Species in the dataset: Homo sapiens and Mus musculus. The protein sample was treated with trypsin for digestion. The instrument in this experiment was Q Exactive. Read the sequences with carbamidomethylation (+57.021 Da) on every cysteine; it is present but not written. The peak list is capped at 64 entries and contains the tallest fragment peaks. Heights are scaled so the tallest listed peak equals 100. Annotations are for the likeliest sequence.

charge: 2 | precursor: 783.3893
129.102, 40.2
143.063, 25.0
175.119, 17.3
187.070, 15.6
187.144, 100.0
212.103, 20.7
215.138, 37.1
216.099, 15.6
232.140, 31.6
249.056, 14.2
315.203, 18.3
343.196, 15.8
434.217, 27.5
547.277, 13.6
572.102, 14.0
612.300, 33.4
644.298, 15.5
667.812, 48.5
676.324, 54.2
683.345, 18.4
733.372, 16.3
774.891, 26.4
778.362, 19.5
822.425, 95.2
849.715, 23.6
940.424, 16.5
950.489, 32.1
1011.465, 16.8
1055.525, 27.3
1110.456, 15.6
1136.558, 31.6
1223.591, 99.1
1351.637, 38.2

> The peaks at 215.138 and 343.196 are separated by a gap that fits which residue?
Taking the difference yields 128.058, in agreement with glutamine (Q), residue mass 128.059.

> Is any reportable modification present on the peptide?
No.

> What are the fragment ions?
{"175.119": "y1+", "232.140": "y2+", "434.217": "y4+", "822.425": "y7+", "950.489": "y8+", "1136.558": "y10+", "1223.591": "y11+", "612.300": "y11++", "1351.637": "y12+", "676.324": "y12++", "215.138": "b2+", "343.196": "b3+", "667.812": "b12++", "187.144": "a2+", "315.203": "a3+", "774.891": "precursor-NH3++", "187.070": "internal-GE", "216.099": "internal-QS"}

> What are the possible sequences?
TIQSGEQPYKMAGR
Confidence: secure
Could also be: n/a